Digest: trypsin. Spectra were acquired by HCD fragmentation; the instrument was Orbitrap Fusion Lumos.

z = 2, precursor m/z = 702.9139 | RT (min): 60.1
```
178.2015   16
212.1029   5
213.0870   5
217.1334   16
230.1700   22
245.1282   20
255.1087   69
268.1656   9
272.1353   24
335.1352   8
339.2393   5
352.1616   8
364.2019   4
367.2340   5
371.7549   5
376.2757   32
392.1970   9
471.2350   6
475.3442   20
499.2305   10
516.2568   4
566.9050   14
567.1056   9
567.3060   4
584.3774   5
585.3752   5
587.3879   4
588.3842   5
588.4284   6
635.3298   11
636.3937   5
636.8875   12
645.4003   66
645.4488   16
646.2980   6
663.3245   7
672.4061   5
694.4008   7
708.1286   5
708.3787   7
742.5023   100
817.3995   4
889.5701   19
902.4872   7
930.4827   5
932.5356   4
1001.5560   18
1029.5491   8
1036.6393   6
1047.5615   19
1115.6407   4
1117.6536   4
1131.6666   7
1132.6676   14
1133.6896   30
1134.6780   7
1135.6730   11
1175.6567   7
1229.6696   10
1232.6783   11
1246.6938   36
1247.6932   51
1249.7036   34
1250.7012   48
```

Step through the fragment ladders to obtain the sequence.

The precursor ion (m/z 702.9139, charge 2+) has a neutral mass of 1403.813 Da.

Starting from water plus a proton (19.018), the y series reads from the C-terminus:
y1 376.2757: +357.2579 = K(+229.16)
y2 475.3442: +99.0685 = V
y3 588.4284: +113.0842 = L/I
y4 645.4488: +57.0204 = G
y5 742.5023: +97.0535 = P
y6 889.5701: +147.0678 = F
y7 1036.6393: +147.0692 = F
y8 1133.6896: +97.0503 = P
Intact peptide (MH+) less the final y ion: 271.13 = tentatively D + R, order unknown

b fragments, read from the N-terminus, starting with one proton (1.007):
b2 272.1353: +271.1280 = tentatively D + R, order unknown
b4 516.2568: +244.1215 = tentatively F + P, or L/I + M, order unknown
b5 663.3245: +147.0677 = F
b7 817.3995: +154.0750 = tentatively G + P, order unknown
b8 930.4827: +113.0832 = L/I
b9 1029.5491: +99.0664 = V
From the last b ion up to MH+ less water: 357.26 = K(+229.16)

What the steps support is <271.1280>PFFPGLVK(tmt); they leave the rest open. Read L as L or I.

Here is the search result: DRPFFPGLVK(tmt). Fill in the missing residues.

Gap 271.1280 -> DR (271.128)
The whole peptide comes to 1403.813 Da, against 1403.813 measured.

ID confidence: 0.99
Peak labels: 376.2757 [y1] | 475.3442 [y2] | 588.4284 [y3] | 645.4488 [y4] | 742.5023 [y5] | 371.7549 [y5++] | 889.5701 [y6] | 1036.6393 [y7] | 1133.6896 [y8] | 645.4003 [y9++] | 272.1353 [b2] | 516.2568 [b4] | 663.3245 [b5] | 817.3995 [b7] | 930.4827 [b8] | 1029.5491 [b9] | 636.8875 [y9-NH3++] | 255.1087 [b2-NH3] | 352.1616 [b3-NH3] | 499.2305 [b4-NH3] | 646.2980 [b5-NH3] | 635.3298 [a5] | 902.4872 [a8] | 1001.5560 [a9] | 694.4008 [prec-NH3++] | 217.1334 [int. PF-CO] | 245.1282 [int. PF] | 268.1656 [int. PGL] | 367.2340 [int. PGLV] | 392.1970 [int. PFF] | 230.1700 [intact tag]